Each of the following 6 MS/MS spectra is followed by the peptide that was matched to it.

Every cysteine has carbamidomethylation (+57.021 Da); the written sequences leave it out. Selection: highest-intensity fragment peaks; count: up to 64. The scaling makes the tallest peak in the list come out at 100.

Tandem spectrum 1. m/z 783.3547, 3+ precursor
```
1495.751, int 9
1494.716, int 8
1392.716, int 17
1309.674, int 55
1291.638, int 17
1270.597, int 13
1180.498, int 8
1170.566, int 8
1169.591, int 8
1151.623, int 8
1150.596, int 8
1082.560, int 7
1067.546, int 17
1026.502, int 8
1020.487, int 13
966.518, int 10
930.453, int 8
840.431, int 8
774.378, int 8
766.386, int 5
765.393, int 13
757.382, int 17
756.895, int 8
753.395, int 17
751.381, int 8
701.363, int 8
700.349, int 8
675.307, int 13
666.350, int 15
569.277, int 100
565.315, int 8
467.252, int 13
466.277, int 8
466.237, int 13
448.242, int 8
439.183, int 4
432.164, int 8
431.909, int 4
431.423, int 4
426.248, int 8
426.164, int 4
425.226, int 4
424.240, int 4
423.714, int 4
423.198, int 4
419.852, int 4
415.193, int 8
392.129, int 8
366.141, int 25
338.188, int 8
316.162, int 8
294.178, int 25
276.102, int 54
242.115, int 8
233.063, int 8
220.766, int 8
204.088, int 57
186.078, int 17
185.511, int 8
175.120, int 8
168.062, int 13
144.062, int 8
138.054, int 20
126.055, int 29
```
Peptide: ELTVNSTVQYR with an N-glycan of about 1038 Da, composition not settled
Probability: 0.90
Alternatives: none in contention
Neutral mass: 2347.042 Da
Fragment annotation:
```
1495.751, int 9 none
1494.716, int 8 none
1392.716, int 17 none
1309.674, int 55 Y0
1291.638, int 17 none
1270.597, int 13 none
1180.498, int 8 none
1170.566, int 8 none
1169.591, int 8 none
1151.623, int 8 none
1150.596, int 8 none
1082.560, int 7 none
1067.546, int 17 y9
1026.502, int 8 none
1020.487, int 13 Y4^2+
966.518, int 10 y8
930.453, int 8 none
840.431, int 8 none
774.378, int 8 none
766.386, int 5 none
765.393, int 13 none
757.382, int 17 none
756.895, int 8 Y1^2+
753.395, int 17 y6
751.381, int 8 none
701.363, int 8 none
700.349, int 8 none
675.307, int 13 none
666.350, int 15 y5
569.277, int 100 none
565.315, int 8 y4
467.252, int 13 none
466.277, int 8 none
466.237, int 13 y3
448.242, int 8 none
439.183, int 4 none
432.164, int 8 none
431.909, int 4 none
431.423, int 4 none
426.248, int 8 none
426.164, int 4 none
425.226, int 4 none
424.240, int 4 none
423.714, int 4 none
423.198, int 4 none
419.852, int 4 none
415.193, int 8 none
392.129, int 8 none
366.141, int 25 HexHexNAc
338.188, int 8 y2
316.162, int 8 none
294.178, int 25 none
276.102, int 54 none
242.115, int 8 none
233.063, int 8 none
220.766, int 8 none
204.088, int 57 HexNAc
186.078, int 17 HexNAc-H2O
185.511, int 8 none
175.120, int 8 y1
168.062, int 13 HexNAc-2H2O
144.062, int 8 none
138.054, int 20 HexNAc fragment
126.055, int 29 none
```

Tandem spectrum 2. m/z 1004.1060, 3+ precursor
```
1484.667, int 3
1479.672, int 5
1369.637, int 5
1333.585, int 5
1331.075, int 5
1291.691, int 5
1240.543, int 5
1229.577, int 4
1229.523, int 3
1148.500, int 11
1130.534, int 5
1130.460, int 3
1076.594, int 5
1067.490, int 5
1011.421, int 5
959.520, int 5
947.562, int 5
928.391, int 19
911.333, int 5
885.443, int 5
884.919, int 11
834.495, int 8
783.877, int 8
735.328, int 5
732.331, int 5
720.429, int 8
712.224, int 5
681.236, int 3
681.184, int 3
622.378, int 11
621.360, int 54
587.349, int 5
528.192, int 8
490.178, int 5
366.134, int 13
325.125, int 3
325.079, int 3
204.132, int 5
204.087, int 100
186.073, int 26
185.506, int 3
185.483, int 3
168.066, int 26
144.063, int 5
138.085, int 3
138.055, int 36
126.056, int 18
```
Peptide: CNNTEINVPLTYK, glycosylated (about 1445 Da of glycan, composition uncertain)
Probability: 0.90
Alternatives: none in contention
Neutral mass: 3009.296 Da
Fragment annotation:
```
1484.667, int 3 none
1479.672, int 5 none
1369.637, int 5 none
1333.585, int 5 none
1331.075, int 5 none
1291.691, int 5 y11
1240.543, int 5 none
1229.577, int 4 none
1229.523, int 3 Y5^2+
1148.500, int 11 Y4^2+
1130.534, int 5 none
1130.460, int 3 none
1076.594, int 5 y9
1067.490, int 5 Y3^2+
1011.421, int 5 none
959.520, int 5 none
947.562, int 5 y8
928.391, int 19 b8-17
911.333, int 5 none
885.443, int 5 none
884.919, int 11 Y1^2+
834.495, int 8 none
783.877, int 8 none
735.328, int 5 none
732.331, int 5 none
720.429, int 8 y6
712.224, int 5 none
681.236, int 3 none
681.184, int 3 none
622.378, int 11 none
621.360, int 54 y5
587.349, int 5 none
528.192, int 8 Hex2HexNAc
490.178, int 5 b4
366.134, int 13 HexHexNAc
325.125, int 3 none
325.079, int 3 none
204.132, int 5 none
204.087, int 100 HexNAc
186.073, int 26 HexNAc-H2O
185.506, int 3 none
185.483, int 3 none
168.066, int 26 HexNAc-2H2O
144.063, int 5 HexNAc fragment
138.085, int 3 none
138.055, int 36 HexNAc fragment
126.056, int 18 none
```

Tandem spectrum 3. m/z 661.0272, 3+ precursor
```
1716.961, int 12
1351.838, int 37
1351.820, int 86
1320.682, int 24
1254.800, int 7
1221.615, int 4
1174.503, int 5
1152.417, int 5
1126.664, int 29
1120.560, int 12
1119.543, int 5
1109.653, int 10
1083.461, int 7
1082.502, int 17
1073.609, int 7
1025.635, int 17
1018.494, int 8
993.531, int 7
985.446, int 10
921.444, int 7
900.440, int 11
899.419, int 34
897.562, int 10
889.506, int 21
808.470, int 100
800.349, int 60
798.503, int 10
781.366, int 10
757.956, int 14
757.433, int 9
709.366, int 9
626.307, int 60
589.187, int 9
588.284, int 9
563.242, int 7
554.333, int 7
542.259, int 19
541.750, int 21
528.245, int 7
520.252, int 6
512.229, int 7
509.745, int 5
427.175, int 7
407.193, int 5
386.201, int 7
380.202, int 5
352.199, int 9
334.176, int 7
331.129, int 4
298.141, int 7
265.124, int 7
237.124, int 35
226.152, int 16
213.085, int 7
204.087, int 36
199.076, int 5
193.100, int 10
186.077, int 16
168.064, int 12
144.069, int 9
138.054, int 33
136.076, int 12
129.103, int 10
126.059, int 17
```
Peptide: TYPKTQVVRPWIK, carrying O-linked sugar of composition HexNAc1Hex1 (+365.132 Da) at an undetermined site
Probability: 0.90
Alternatives: none in contention
Neutral mass: 1980.060 Da
Fragment annotation:
```
1716.961, int 12 none
1351.838, int 37 none
1351.820, int 86 y11
1320.682, int 24 none
1254.800, int 7 none
1221.615, int 4 none
1174.503, int 5 none
1152.417, int 5 none
1126.664, int 29 y9
1120.560, int 12 none
1119.543, int 5 none
1109.653, int 10 y9-17
1083.461, int 7 none
1082.502, int 17 none
1073.609, int 7 b9
1025.635, int 17 y8
1018.494, int 8 none
993.531, int 7 none
985.446, int 10 none
921.444, int 7 none
900.440, int 11 none
899.419, int 34 none
897.562, int 10 y7
889.506, int 21 none
808.470, int 100 Y0^2+
800.349, int 60 none
798.503, int 10 y6
781.366, int 10 none
757.956, int 14 y12^2+
757.433, int 9 none
709.366, int 9 none
626.307, int 60 none
589.187, int 9 none
588.284, int 9 none
563.242, int 7 none
554.333, int 7 internal PKTQV
542.259, int 19 none
541.750, int 21 none
528.245, int 7 none
520.252, int 6 none
512.229, int 7 none
509.745, int 5 none
427.175, int 7 none
407.193, int 5 none
386.201, int 7 none
380.202, int 5 none
352.199, int 9 none
334.176, int 7 a3
331.129, int 4 none
298.141, int 7 none
265.124, int 7 none
237.124, int 35 a2
226.152, int 16 none
213.085, int 7 none
204.087, int 36 HexNAc
199.076, int 5 none
193.100, int 10 none
186.077, int 16 HexNAc-H2O
168.064, int 12 HexNAc-2H2O
144.069, int 9 none
138.054, int 33 HexNAc fragment
136.076, int 12 imm. Y
129.103, int 10 y1-18
126.059, int 17 none
```

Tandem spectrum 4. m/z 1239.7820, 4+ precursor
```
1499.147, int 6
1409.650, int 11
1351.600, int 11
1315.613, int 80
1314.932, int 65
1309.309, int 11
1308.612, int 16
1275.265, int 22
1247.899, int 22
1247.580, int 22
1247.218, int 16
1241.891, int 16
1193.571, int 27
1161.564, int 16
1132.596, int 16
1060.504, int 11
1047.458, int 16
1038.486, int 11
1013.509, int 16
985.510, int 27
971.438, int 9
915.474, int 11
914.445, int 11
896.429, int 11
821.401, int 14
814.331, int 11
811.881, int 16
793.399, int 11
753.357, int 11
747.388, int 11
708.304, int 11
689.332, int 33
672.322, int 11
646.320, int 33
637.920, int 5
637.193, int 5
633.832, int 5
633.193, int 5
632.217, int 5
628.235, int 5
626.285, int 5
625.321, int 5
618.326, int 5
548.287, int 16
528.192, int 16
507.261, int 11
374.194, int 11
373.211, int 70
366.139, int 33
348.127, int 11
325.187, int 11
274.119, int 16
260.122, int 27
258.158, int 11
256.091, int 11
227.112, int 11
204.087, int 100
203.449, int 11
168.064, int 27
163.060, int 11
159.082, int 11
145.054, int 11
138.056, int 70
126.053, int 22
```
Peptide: TGTLCRPQVFCSNTYCN[Glycan:HexNAc2Hex5]GTLTDLRYDCIPEK
Probability: 0.90
Alternatives: none in contention
Neutral mass: 4955.099 Da
Fragment annotation:
```
1499.147, int 6 none
1409.650, int 11 y11
1351.600, int 11 none
1315.613, int 80 none
1314.932, int 65 Y1^3+
1309.309, int 11 none
1308.612, int 16 y10
1275.265, int 22 none
1247.899, int 22 none
1247.580, int 22 none
1247.218, int 16 Y0^3+
1241.891, int 16 none
1193.571, int 27 none
1161.564, int 16 none
1132.596, int 16 none
1060.504, int 11 none
1047.458, int 16 none
1038.486, int 11 none
1013.509, int 16 b9
985.510, int 27 none
971.438, int 9 none
915.474, int 11 none
914.445, int 11 b8
896.429, int 11 b8-18
821.401, int 14 none
814.331, int 11 none
811.881, int 16 b14^2+
793.399, int 11 none
753.357, int 11 y12-17^2+
747.388, int 11 none
708.304, int 11 none
689.332, int 33 b6
672.322, int 11 b6-17
646.320, int 33 y5
637.920, int 5 none
637.193, int 5 none
633.832, int 5 none
633.193, int 5 none
632.217, int 5 none
628.235, int 5 none
626.285, int 5 none
625.321, int 5 none
618.326, int 5 none
548.287, int 16 none
528.192, int 16 Hex2HexNAc
507.261, int 11 b9^2+
374.194, int 11 none
373.211, int 70 b4
366.139, int 33 HexHexNAc
348.127, int 11 none
325.187, int 11 internal PQV
274.119, int 16 internal LC
260.122, int 27 b3
258.158, int 11 none
256.091, int 11 none
227.112, int 11 none
204.087, int 100 HexNAc
203.449, int 11 none
168.064, int 27 HexNAc-2H2O
163.060, int 11 none
159.082, int 11 none
145.054, int 11 none
138.056, int 70 HexNAc fragment
126.053, int 22 none
```

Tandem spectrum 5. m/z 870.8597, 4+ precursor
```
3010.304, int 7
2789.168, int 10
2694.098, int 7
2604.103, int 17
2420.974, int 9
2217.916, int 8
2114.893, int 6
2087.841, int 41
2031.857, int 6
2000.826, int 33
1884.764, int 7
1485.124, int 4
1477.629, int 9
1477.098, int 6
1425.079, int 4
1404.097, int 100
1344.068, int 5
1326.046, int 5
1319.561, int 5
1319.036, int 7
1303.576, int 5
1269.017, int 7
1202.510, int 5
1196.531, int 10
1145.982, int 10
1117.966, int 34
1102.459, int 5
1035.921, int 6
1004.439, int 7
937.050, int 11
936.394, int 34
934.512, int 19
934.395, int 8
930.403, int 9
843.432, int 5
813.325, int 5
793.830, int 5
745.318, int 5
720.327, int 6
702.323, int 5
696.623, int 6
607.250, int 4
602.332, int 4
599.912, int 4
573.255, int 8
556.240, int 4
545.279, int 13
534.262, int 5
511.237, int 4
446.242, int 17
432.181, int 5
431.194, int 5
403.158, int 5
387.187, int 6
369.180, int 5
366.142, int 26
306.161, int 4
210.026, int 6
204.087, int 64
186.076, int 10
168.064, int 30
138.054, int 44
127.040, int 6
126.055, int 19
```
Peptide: LGTDWFSPN[Glycan:HexNAc2Hex2Fuc1]CTEHCHCRPSSR
Probability: 0.90
Alternatives: none in contention
Neutral mass: 3479.410 Da
Fragment annotation:
```
3010.304, int 7 Y2
2789.168, int 10 none
2694.098, int 7 none
2604.103, int 17 Y0
2420.974, int 9 none
2217.916, int 8 y17
2114.893, int 6 none
2087.841, int 41 none
2031.857, int 6 y16
2000.826, int 33 none
1884.764, int 7 y15
1485.124, int 4 none
1477.629, int 9 none
1477.098, int 6 Y1+Fuc^2+
1425.079, int 4 none
1404.097, int 100 Y1^2+
1344.068, int 5 none
1326.046, int 5 none
1319.561, int 5 none
1319.036, int 7 none
1303.576, int 5 none
1269.017, int 7 none
1202.510, int 5 none
1196.531, int 10 y9
1145.982, int 10 none
1117.966, int 34 none
1102.459, int 5 none
1035.921, int 6 none
1004.439, int 7 none
937.050, int 11 none
936.394, int 34 Y1^3+
934.512, int 19 none
934.395, int 8 none
930.403, int 9 none
843.432, int 5 none
813.325, int 5 none
793.830, int 5 y12^2+
745.318, int 5 none
720.327, int 6 b6
702.323, int 5 b6-18
696.623, int 6 none
607.250, int 4 none
602.332, int 4 y5
599.912, int 4 y14^3+
573.255, int 8 b5
556.240, int 4 none
545.279, int 13 none
534.262, int 5 none
511.237, int 4 none
446.242, int 17 y4
432.181, int 5 none
431.194, int 5 none
403.158, int 5 none
387.187, int 6 b4
369.180, int 5 b4-18
366.142, int 26 HexHexNAc
306.161, int 4 none
210.026, int 6 none
204.087, int 64 HexNAc
186.076, int 10 HexNAc-H2O
168.064, int 30 HexNAc-2H2O
138.054, int 44 HexNAc fragment
127.040, int 6 none
126.055, int 19 none
```

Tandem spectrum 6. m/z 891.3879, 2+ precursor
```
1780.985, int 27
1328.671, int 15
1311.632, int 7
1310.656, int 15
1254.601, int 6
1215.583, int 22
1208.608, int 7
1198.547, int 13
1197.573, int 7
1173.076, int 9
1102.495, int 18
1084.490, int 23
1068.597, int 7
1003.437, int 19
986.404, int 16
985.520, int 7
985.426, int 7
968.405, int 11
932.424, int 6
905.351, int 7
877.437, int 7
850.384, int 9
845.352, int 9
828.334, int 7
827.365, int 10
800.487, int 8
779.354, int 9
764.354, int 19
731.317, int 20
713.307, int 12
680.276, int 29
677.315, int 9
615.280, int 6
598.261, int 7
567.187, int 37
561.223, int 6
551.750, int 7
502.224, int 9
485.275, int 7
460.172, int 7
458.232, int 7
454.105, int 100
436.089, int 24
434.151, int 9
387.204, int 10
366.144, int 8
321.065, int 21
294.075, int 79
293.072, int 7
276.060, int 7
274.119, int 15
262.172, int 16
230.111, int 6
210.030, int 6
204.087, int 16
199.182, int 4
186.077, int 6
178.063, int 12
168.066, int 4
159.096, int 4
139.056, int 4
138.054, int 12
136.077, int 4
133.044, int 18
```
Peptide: WSIN[Glycan:HexNAc2Hex2Fuc1]NSGK
Probability: 0.90
Alternatives: none in contention
Neutral mass: 1780.761 Da
Fragment annotation:
```
1780.985, int 27 none
1328.671, int 15 none
1311.632, int 7 Y2
1310.656, int 15 none
1254.601, int 6 Y1+Fuc
1215.583, int 22 none
1208.608, int 7 none
1198.547, int 13 none
1197.573, int 7 none
1173.076, int 9 none
1102.495, int 18 none
1084.490, int 23 none
1068.597, int 7 none
1003.437, int 19 none
986.404, int 16 none
985.520, int 7 none
985.426, int 7 none
968.405, int 11 none
932.424, int 6 none
905.351, int 7 none
877.437, int 7 none
850.384, int 9 none
845.352, int 9 none
828.334, int 7 none
827.365, int 10 none
800.487, int 8 none
779.354, int 9 none
764.354, int 19 none
731.317, int 20 none
713.307, int 12 none
680.276, int 29 none
677.315, int 9 none
615.280, int 6 b5
598.261, int 7 b5-17
567.187, int 37 none
561.223, int 6 none
551.750, int 7 none
502.224, int 9 y5-17
485.275, int 7 none
460.172, int 7 none
458.232, int 7 none
454.105, int 100 none
436.089, int 24 none
434.151, int 9 none
387.204, int 10 b3
366.144, int 8 HexHexNAc
321.065, int 21 none
294.075, int 79 none
293.072, int 7 none
276.060, int 7 none
274.119, int 15 b2
262.172, int 16 none
230.111, int 6 none
210.030, int 6 none
204.087, int 16 HexNAc
199.182, int 4 none
186.077, int 6 HexNAc-H2O
178.063, int 12 none
168.066, int 4 HexNAc-2H2O
159.096, int 4 none
139.056, int 4 none
138.054, int 12 HexNAc fragment
136.077, int 4 none
133.044, int 18 none
```

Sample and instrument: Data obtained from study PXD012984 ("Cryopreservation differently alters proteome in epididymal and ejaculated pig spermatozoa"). Biological source: Sus scrofa domesticus. Sperm pellets extracted in urea/thiourea/CHAPS buffer, cleaned by 1D SDS-PAGE, in-gel trypsin digestion; nanoLC C18 180 min gradient on TripleTOF 5600, data-dependent acquisition for the spectral library and SWATH for quantification. Proteolytic enzyme: trypsin. Acquisition instrument: TripleTOF 5600.